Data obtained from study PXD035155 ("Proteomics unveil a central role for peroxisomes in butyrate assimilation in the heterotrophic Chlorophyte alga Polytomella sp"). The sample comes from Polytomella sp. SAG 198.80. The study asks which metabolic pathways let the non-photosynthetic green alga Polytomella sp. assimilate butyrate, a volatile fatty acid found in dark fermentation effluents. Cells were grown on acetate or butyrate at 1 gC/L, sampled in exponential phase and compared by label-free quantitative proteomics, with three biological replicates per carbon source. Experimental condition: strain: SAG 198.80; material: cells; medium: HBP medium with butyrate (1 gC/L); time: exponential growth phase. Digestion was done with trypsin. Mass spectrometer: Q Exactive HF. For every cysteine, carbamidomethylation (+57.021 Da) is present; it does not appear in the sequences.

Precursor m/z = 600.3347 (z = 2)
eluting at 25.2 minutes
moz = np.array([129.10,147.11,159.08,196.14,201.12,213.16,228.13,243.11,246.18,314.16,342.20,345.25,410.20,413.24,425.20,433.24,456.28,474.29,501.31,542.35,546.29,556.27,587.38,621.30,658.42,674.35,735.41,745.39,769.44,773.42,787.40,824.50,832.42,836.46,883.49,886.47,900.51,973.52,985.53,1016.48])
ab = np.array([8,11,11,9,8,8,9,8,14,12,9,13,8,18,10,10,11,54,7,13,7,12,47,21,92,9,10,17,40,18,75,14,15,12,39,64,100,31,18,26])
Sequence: ADLNQAIEVVK
ID confidence: 99%
Could also be: nothing close
Elemental formula: C52H90N14O18
Monoisotopic mass: 1198.6558 Da
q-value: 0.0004
Neutral mass: 1198.655 Da
Order taken from the database: A1-L3, N4-Q5
Assigned peaks: 129.10 = y1-H2O+; 147.11 = y1+; 228.13 = internal-LN; 243.11 = internal-NQ; 246.18 = y2+; 342.20 = internal-IEV; 345.25 = y3+; 413.24 = internal-AIEV; 456.28 = y4-H2O+; 474.29 = y4+; 587.38 = y5+; 658.42 = y6+; 769.44 = y7-NH3+; 883.49 = y8-NH3+; 900.51 = y8+